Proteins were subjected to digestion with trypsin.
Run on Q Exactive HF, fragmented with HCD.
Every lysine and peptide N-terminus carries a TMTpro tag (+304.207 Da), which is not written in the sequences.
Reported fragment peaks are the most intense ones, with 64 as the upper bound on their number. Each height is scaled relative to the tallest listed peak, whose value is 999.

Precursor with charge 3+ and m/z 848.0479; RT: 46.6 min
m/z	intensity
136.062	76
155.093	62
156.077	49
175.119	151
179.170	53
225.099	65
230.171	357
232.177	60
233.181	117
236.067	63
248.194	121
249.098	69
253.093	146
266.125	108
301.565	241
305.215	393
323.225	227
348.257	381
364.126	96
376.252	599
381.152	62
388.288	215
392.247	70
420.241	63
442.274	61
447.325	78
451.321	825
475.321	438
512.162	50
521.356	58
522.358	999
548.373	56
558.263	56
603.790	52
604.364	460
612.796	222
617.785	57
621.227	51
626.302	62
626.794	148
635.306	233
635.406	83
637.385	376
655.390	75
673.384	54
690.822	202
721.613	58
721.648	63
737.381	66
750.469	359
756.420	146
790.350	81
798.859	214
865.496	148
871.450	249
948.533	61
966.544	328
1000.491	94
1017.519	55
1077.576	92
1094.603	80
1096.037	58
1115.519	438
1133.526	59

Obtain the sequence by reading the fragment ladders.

The precursor appears at m/z 848.0479 with charge 3+; its neutral mass is 2541.122 Da.

Series: y; read from: C-terminus; start: water plus a proton (19.018):
y1 451.321: +432.303 = K(+304.21)
y2 522.358: +71.037 = A
y3 637.385: +115.027 = D
y4 750.469: +113.084 = L/I
y5 865.496: +115.027 = D
y6 966.544: +101.048 = T
y7 1094.603: +128.059 = Q
Intact peptide (MH+) less the final y ion: 1447.53 = a gap that this step does not resolve

b ions: N-terminus first, starting mass one proton (1.007):
b1 376.252: +375.245 = A with the terminal +304.21
b2 475.321: +99.069 = V
b3 604.364: +129.043 = E

The complement of y 1094.603 lies 844.17 from b 604.364: a gap that this step does not resolve

What the steps support is AVE<844.17>QTDLDAK; they leave the rest open. L stands for leucine or isoleucine, which have the same mass.

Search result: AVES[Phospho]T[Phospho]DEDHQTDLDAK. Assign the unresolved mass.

S[Phospho]T[Phospho]DEDH accounts for the 844.17 gap (calc. 844.168).
Peptide mass: 2541.117 Da (calculated).

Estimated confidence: 99%
Identified fragments: 225.099 [int. DH-28]; 253.093 [int. DH]; 266.125 [int. HQ]; 305.215 [cleaved tag]; 348.257 [a1]; 376.252 [b1]; 381.152 [int. DHQ]; 447.325 [a2]; 451.321 [y1]; 475.321 [b2]; 522.358 [y2]; 604.364 [b3]; 637.385 [y3]; 673.384 [b4-98]; 750.469 [y4]; 865.496 [y5]; 948.533 [y6-18]; 966.544 [y6]; 1077.576 [y7-17]; 1094.603 [y7]